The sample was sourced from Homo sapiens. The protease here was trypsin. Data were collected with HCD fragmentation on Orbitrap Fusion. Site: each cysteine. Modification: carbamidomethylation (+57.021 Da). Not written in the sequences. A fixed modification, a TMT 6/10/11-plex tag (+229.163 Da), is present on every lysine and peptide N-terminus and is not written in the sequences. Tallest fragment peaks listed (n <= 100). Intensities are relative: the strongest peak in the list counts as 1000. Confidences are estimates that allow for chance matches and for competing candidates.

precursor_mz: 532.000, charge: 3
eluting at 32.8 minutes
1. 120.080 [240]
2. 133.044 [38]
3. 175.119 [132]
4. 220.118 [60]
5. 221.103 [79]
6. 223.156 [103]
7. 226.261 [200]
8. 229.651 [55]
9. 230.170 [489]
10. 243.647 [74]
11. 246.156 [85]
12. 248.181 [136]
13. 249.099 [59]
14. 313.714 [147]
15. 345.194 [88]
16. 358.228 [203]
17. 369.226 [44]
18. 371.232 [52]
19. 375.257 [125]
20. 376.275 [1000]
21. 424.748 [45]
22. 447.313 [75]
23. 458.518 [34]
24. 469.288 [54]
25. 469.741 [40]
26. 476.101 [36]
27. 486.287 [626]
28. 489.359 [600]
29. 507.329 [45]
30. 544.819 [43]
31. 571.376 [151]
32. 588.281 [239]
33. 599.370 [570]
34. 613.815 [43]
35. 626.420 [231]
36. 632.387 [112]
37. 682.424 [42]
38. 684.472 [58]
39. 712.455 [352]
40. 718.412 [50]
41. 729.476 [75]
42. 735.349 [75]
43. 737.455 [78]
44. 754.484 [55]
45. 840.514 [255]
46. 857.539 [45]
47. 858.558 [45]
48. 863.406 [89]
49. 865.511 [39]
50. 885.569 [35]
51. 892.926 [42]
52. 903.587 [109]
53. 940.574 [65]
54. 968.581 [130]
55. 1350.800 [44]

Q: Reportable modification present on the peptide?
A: Nope.

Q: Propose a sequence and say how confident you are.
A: {"QQLLQQHIK": "99%"}

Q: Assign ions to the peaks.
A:
| m/z | ion |
|---|---|
| 376.275 | y1 |
| 486.287 | b2 |
| 489.359 | y2 |
| 599.370 | b3 |
| 230.170 | tag ion |
| 712.455 | b4 |
| 840.514 | b5 |
| 626.420 | y3 |
| 358.228 | b1 |
| 571.376 | a3 |
| 313.714 | y3^2 |
| 968.581 | b6 |
| 737.455 | y4-NH3 |
| 940.574 | a6 |
| 754.484 | y4 |
| 369.226 | y4-NH3^2 |
| 865.511 | y5-NH3 |

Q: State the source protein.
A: Selenocysteine insertion sequence-binding protein 2-like (SECISBP2L, Q93073), residues 177 to 185.